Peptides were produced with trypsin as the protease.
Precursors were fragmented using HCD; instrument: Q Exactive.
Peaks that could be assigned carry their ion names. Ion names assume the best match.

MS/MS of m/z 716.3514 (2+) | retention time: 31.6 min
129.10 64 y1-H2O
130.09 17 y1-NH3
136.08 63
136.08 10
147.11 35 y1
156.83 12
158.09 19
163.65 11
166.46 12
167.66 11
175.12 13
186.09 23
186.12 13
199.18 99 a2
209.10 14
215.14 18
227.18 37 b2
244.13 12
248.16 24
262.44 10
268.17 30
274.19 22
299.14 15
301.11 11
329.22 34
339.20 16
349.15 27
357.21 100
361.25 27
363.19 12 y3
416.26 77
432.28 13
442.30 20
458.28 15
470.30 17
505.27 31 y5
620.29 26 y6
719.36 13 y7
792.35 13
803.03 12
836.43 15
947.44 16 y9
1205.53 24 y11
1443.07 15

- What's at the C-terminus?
  Lysine, written K.

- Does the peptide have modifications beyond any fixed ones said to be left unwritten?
  Nope.

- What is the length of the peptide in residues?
  13 residues.

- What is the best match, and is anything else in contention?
  LIEENNVDAASEK
Reliability: 99%

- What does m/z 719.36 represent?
  m/z 719.36 is y7: the last 7 residues (VDAASEK), charge 1+.

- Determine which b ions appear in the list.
  b2.